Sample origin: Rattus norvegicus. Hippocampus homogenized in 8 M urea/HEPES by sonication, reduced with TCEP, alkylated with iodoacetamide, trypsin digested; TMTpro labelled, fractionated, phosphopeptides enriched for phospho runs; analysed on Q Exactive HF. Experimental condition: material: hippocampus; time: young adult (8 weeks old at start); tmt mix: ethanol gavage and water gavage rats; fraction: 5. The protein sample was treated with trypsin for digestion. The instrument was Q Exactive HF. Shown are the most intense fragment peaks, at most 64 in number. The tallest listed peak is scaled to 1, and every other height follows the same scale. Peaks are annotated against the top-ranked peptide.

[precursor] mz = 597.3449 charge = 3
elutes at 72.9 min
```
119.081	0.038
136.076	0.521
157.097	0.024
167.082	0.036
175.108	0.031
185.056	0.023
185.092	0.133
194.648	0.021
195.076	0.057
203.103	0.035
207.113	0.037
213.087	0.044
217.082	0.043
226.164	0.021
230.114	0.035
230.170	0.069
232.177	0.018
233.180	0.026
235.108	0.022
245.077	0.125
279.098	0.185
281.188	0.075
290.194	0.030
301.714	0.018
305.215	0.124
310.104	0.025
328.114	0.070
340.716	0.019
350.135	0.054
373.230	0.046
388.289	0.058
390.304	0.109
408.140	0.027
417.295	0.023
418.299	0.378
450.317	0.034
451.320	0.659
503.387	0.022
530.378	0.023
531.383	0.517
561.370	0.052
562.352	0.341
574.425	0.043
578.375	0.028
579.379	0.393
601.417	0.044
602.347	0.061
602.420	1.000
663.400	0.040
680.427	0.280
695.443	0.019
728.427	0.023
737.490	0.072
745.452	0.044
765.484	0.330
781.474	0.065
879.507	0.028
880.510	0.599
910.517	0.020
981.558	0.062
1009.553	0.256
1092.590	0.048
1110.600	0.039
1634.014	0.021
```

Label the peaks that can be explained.
immonium Y: 136.076
int. TT-CO: 175.108
int. TT-H2O: 185.092
int. TT: 203.103
int. AY-CO: 207.113
int. DE-CO: 217.082
y1^2: 226.164
int. TQ: 230.114
int. AY: 235.108
int. DE: 245.077
int. YD: 279.098
y2^2: 290.194
tag ion: 305.215
y3^2: 340.716
int. AYD: 350.135
a1: 390.304
int. YDE: 408.140
b1: 418.299
y1: 451.320
a2: 503.387
b2: 531.383
y2-H2O: 561.370
y2-NH3: 562.352
a3: 574.425
y2: 579.379
b3: 602.420
y3-NH3: 663.400
y3: 680.427
a4: 737.490
b4: 765.484
y4: 781.474
b5: 880.510
y5: 910.517
a6: 981.558
b6: 1009.553
b7-H2O: 1092.590
b7: 1110.600

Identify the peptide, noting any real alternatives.
(tmtpro)-ILAYDETTQK(tmtpro), 0.99

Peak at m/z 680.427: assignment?
m/z 680.427 is identified as y3, representing the last 3 residues (TQK), charge 1+.

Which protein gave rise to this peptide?
Inactive dipeptidyl peptidase 10 (Dpp10, Q6Q629), residues 428 to 437; number of other genes with the same peptide: 1.

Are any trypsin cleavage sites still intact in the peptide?
None were missed.